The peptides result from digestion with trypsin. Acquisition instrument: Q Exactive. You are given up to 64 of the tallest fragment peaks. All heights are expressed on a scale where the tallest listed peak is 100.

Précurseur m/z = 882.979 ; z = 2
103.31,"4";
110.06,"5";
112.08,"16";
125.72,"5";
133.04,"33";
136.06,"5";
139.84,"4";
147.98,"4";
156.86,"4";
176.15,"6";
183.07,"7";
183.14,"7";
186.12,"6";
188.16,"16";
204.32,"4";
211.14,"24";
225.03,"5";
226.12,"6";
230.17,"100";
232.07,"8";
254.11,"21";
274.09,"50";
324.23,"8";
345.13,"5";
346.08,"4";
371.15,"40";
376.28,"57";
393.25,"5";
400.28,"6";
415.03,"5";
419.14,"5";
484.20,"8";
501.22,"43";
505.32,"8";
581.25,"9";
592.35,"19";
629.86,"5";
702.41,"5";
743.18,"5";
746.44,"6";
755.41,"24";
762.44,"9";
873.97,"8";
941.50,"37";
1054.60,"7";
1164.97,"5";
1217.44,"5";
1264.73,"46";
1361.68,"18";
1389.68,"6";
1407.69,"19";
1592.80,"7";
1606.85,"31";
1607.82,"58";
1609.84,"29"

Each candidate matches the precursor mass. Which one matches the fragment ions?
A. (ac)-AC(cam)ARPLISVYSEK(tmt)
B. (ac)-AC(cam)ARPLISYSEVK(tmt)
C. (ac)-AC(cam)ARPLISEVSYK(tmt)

A

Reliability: 99%
Peak annotations:
376.28 → y1
505.32 → y2
592.35 → y3
755.41 → y4
941.50 → y6
1054.60 → y7
1264.73 → y9
746.44 → y11²⁺
274.09 → b2
345.13 → b3
501.22 → b4
1389.68 → b12
702.41 → y10-NH3²⁺
484.20 → b4-NH3
581.25 → b5-NH3
873.97 → precursor-H2O²⁺
324.23 → int(PLI)
133.04 → Imm-C(cam)
230.17 → cleaved tag